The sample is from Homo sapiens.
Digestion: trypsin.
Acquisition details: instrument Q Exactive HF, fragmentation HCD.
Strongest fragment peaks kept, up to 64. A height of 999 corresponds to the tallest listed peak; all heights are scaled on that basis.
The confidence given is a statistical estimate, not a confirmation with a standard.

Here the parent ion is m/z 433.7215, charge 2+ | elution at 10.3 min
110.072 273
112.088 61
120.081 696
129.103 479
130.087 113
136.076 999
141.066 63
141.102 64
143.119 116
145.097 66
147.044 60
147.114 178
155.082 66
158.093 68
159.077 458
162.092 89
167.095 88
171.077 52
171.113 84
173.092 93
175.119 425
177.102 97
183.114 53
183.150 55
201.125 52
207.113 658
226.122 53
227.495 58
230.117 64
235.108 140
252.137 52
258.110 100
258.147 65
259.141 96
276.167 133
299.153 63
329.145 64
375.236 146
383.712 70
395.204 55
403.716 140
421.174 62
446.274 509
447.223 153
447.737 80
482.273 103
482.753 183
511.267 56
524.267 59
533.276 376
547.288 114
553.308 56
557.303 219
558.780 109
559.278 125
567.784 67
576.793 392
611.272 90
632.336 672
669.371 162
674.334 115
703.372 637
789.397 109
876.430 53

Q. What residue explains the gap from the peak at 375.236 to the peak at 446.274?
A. Gap 71.038: alanine (A), residue mass 71.037.

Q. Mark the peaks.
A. y1 = 175.119; y2 = 276.167; y3 = 375.236; y4 = 446.274; y5 = 632.336; y6 = 703.372; b2 = 235.108; b3 = 421.174; y1-NH3 = 158.093; y2-NH3 = 259.141; a2 = 207.113; int AV-CO = 143.119; int AV = 171.113; int VT-H2O = 183.114; int VT = 201.125; int AE[Carbamidomethyl] = 258.110; int AE[Carbamidomethyl]A = 329.145; imm. R-NH3 = 112.088; imm. Y = 136.076

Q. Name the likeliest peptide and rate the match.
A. YAE[Carbamidomethyl]AVTR
Confidence in the match: 90%